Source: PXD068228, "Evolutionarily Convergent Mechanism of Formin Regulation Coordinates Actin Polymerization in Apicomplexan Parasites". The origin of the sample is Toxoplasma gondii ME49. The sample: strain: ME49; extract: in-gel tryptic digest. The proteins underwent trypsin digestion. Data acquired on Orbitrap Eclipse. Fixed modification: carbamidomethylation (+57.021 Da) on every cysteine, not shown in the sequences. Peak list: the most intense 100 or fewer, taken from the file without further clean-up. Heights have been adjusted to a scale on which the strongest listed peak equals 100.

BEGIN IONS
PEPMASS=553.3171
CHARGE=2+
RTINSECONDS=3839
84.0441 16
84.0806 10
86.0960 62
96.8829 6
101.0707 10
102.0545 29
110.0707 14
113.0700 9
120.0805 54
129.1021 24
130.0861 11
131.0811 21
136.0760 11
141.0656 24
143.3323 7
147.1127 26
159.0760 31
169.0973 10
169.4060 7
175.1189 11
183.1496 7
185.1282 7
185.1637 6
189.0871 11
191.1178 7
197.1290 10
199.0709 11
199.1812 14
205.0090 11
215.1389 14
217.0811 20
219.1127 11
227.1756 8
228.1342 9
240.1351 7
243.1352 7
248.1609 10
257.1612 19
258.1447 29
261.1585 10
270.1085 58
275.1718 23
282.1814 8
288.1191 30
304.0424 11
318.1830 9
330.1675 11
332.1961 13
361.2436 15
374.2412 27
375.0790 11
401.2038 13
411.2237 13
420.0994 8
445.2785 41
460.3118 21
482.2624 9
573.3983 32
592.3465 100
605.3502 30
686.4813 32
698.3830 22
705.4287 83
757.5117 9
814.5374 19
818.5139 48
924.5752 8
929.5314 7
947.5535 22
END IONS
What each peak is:
mz,ion
147.1127,y1
275.1718,y2
374.2412,y3
445.2785,y4
592.3465,y5
705.4287,y6
818.5139,y7
947.5535,y8
159.0760,b2
288.1191,b3
401.2038,b4
129.1021,y1-H2O
130.0861,y1-NH3
257.1612,y2-H2O
258.1447,y2-NH3
141.0656,b2-H2O
270.1085,b3-H2O
131.0811,a2
189.0871,internal-SE-CO
191.1178,internal-FA-CO
199.0709,internal-SE-H2O
199.1812,internal-LL-CO
215.1389,internal-EL-CO
217.0811,internal-SE
219.1127,internal-FA
227.1756,internal-LL
228.1342,internal-VQ
243.1352,internal-EL
261.1585,internal-LF
318.1830,internal-FAV
330.1675,internal-SEL
332.1961,internal-LFA
84.0441,Imm-E-H2O
84.0806,Imm-K-NH3
86.0960,Imm-L/I
101.0707,Imm-Q
102.0545,Imm-E
120.0805,Imm-F
Proposed sequence: ASELLFAVQK
Conf.: 99%
Formula: C51H84N12O15
Matched intensity: 71%
Backbone bonds with an ion: 8 of 9
Protein match: Nucleoporin FG repeat region protein (TGME49_313430, S8EXW7)
Protein's organism: Toxoplasma gondii
Residues whose order the peaks leave open: A1-S2